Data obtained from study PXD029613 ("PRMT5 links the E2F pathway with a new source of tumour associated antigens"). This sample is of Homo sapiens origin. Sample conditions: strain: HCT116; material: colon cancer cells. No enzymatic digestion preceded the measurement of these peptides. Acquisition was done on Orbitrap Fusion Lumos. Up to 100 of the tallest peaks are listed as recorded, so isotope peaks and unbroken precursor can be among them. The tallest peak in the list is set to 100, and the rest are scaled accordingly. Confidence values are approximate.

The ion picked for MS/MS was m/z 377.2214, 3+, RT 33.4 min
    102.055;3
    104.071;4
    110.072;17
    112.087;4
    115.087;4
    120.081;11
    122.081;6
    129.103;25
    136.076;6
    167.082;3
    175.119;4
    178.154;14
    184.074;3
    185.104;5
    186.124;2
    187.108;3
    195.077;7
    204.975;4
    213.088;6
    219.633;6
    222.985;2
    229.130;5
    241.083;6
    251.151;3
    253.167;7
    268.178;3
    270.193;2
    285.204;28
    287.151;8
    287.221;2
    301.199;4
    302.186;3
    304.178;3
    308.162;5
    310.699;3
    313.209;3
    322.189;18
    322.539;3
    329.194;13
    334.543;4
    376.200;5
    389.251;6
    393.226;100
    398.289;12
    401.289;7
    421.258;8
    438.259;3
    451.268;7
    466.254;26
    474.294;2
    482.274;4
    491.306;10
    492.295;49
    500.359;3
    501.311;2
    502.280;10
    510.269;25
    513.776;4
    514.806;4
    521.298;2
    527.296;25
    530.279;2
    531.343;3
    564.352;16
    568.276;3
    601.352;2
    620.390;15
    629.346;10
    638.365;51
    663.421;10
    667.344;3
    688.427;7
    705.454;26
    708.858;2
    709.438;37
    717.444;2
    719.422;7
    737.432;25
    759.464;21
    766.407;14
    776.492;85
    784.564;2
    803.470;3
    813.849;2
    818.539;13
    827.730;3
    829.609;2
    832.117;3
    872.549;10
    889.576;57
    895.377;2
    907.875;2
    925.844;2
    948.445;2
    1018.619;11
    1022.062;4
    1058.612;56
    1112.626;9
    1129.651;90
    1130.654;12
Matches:
* [-17.0265]-QEIRKVFRA 99%
Theoretical neutral mass: 1128.6404 Da
Mass error: +1.8 ppm
Intensity explained: 57%
Cleavages seen: 6 of 8
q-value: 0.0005
Protein: Nicotinate phosphoribosyltransferase (NAPRT, Q6XQN6)
Organism: Homo sapiens
Observed mass: 1128.642 Da
Order not fixed by the main ion series: F7-A9
Interpreted peaks:
102.055: immonium E
112.087: immonium R-NH3
120.081: immonium F
213.088: a2
229.130: y2-NH3
241.083: b2
270.193: IR internal
285.204: RK internal
302.186: y5-NH3++
304.178: FR internal
310.699: y5++
393.226: y3
398.289: IRK internal
482.274: a4
492.295: y4
510.269: b4
531.343: RKVF internal
620.390: y5
638.365: b5
709.438: a6
719.422: b6-H2O
737.432: b6
759.464: y6-NH3
776.492: y6
872.549: y7-NH3
889.576: y7
1018.619: y8
1129.651: parent
1130.654: parent iso1